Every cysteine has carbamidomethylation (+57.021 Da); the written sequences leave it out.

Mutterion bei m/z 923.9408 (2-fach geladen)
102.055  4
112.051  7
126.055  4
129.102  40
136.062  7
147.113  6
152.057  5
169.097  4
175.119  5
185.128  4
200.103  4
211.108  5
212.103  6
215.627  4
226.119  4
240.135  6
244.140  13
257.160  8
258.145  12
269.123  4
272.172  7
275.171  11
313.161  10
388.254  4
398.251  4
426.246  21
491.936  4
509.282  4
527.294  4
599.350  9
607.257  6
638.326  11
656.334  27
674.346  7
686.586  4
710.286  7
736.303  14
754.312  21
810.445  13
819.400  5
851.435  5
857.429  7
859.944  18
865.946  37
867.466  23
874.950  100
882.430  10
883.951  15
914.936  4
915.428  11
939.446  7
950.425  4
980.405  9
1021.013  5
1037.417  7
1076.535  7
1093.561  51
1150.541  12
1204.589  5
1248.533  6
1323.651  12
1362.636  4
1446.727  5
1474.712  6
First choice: RSS(ph)ITEPEGPGGPNIQK [75%]; else RS(ph)SITEPEGPGGPNIQK [25%]
Positional isomers that this scan does not fully resolve.
Species: Homo sapiens
Marked peaks for the first candidate:
y(1) 147.113
y(2) 275.171
y(3) 388.254
y(5) 599.350
y(8) 810.445
y(9) 867.466
y(11) 1093.561
y(13) 1323.651
b(2) 244.140
b(6) 754.312
b(8) 980.405
b(12) 1248.533
y(1)-H2O 129.102
y(2)-H2O 257.160
y(2)-NH3 258.145
y(11)-NH3 1076.535
y(12)-H2O 1204.589
b(3)-H3PO4 313.161
b(4)-H3PO4 426.246
b(5)-H3PO4 527.294
b(5)-H2O 607.257
b(6)-H3PO4 656.334
b(6)-H2O 736.303
b(8)-H3PO4 882.430
b(9)-H3PO4 939.446
b(12)-H3PO4 1150.541
prec-H3PO4^2 874.950
prec-H2O^2 914.936
prec-NH3^2 915.428
int PN 212.103
int GPN 269.123
immonium E 102.055

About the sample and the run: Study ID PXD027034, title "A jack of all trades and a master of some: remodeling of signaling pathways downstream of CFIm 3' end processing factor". Sample source (organism): Homo sapiens. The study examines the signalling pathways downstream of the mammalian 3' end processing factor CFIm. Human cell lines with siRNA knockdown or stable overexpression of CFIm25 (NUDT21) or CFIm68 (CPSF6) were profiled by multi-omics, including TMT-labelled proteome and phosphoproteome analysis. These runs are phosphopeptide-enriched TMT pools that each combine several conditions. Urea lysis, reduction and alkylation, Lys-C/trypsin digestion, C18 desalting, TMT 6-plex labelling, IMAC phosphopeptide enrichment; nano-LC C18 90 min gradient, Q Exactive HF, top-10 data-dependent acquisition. The instrument was Q Exactive HF.